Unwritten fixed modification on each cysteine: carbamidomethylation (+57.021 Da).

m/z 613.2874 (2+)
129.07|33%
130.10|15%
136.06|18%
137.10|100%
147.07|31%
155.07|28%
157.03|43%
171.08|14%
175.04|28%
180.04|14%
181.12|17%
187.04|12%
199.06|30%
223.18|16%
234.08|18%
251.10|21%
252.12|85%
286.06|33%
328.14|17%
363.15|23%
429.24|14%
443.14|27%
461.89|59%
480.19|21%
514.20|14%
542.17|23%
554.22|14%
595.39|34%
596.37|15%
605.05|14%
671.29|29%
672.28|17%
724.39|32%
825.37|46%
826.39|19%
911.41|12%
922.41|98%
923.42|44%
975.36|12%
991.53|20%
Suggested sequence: SSEPTEDVEPK(+8.01)
How sure: near certain, 99%
Modified residues: a heavy SILAC label on K11
Chemical formula: C44[13C]6H80N10[15N]2O23
Calculated monoisotopic mass: 1224.5601 Da
Precursor error: +0.1 ppm
Matched intensity: 65%
Bonds covered: 8 of 10
Protein match: Trans-Golgi network integral membrane protein 2 (TGOLN2, O43493)
Organism: Homo sapiens
Peak labels: 137.10 is y1-18, 147.07 is a2, 155.07 is y1, 157.03 is b2-18, 175.04 is b2, 234.08 is y2-18, 252.12 is y2, 286.06 is b3-18, 363.15 is y3-18 or y6(2+), 461.89 is y8(2+), 480.19 is y4, 595.39 is y5, 596.37 is y5 iso1, 724.39 is y6, 825.37 is y7, 826.39 is y7 iso1, 922.41 is y8, 923.42 is y8 iso1

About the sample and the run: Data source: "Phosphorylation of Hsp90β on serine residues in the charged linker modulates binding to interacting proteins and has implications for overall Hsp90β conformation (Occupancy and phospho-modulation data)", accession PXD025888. This sample is of Homo sapiens origin. Instrument = Orbitrap Fusion. Low-resolution MS/MS; allow 0.5 m/z on fragment masses.